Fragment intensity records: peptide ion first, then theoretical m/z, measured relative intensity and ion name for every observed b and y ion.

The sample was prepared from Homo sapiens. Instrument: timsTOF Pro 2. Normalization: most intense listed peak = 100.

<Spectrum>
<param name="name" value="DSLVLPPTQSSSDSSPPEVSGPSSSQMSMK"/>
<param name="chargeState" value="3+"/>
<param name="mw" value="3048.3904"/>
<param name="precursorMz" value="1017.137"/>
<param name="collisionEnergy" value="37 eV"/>
<masses>415.219 528.303 726.329 774.855 818.371 1039.455 1126.487 1261.555</masses>
<heights>14 29 51 100 56 27 33 52</heights>
<label>"b4" "b5" "y14^2" "y15^2" "y16^2" "y10" "y11" "y25^2"</label>
</Spectrum>

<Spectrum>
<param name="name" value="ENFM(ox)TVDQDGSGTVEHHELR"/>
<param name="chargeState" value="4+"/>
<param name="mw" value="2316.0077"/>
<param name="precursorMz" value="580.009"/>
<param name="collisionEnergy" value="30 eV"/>
<masses>244.093 288.203 346.185 391.161 417.246 460.241 510.765 538.197 539.275 554.305 582.791 611.302 639.244 668.816 691.363 732.845 738.313 790.358 820.406 853.340 882.362 890.416 919.474 1020.522</masses>
<heights>16 22 39 25 54 40 36 39 83 69 25 100 24 68 17 20 34 70 41 7 8 18 8 15</heights>
<label>"b2" "y2" "y5^2" "b3" "y3" "y7^2" "y8^2" "b4" "y9^2" "y4" "y10^2" "y11^2" "b5" "y12^2" "y5" "y13^2" "b6" "y14^2" "y6" "b7" "b16^2" "y16^2" "y7" "y8"</label>
</Spectrum>

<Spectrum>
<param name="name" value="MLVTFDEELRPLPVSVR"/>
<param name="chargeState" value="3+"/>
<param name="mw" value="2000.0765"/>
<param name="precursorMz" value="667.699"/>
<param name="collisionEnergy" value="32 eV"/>
<masses>344.200 647.878 707.343 778.925 829.449 878.983 935.525</masses>
<heights>34 42 48 81 12 100 54</heights>
<label>"b3" "y11^2" "b6" "y13^2" "y14^2" "y15^2" "y16^2"</label>
</Spectrum>

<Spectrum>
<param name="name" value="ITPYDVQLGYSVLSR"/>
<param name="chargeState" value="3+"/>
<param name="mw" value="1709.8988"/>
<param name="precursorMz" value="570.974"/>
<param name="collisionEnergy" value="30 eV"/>
<masses>262.151 375.235 474.303 561.319 561.336 590.282 689.350 724.399 781.420 799.415 817.409 894.504</masses>
<heights>27 19 54 100 83 63 59 42 68 34 19 20</heights>
<label>"y2" "y3" "y4" "y10^2" "y5" "b5" "b6" "y6" "y7" "y14^2" "b7" "y8"</label>
</Spectrum>

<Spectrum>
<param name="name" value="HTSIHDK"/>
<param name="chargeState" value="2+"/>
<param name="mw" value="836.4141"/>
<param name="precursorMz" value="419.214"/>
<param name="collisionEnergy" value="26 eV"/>
<masses>239.114 262.140 326.146 399.199 439.230 512.283 599.315 691.316 700.362</masses>
<heights>51 66 62 32 100 36 32 31 45</heights>
<label>"b2" "y2" "b3" "y3" "b4" "y4" "y5" "b6" "y6"</label>
</Spectrum>

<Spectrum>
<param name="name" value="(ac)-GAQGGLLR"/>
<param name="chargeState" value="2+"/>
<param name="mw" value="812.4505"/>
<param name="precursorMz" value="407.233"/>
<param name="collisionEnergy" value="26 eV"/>
<masses>288.203 401.287 413.178 458.309 526.262 639.346</masses>
<heights>39 100 85 60 51 27</heights>
<label>"y2" "y3" "b5" "y4" "b6" "b7"</label>
</Spectrum>

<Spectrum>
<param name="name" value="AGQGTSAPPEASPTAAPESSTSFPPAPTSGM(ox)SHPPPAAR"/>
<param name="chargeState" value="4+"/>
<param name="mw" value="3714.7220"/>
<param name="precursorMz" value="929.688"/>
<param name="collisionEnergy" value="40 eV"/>
<masses>373.209 415.194 502.226 511.299 573.263 608.352 670.315 745.364 745.410 793.891 832.442 867.425 910.941 961.465 967.448 1004.981 1048.497 1161.545 1394.655</masses>
<heights>38 30 46 33 41 37 26 20 37 100 9 35 8 11 17 29 19 29 8</heights>
<label>"y7^2" "b5" "b6" "y5" "b7" "y6" "b8" "y15^2" "y7" "y16^2" "y8" "y17^2" "y18^2" "y19^2" "b11" "y20^2" "y21^2" "y23^2" "b16"</label>
</Spectrum>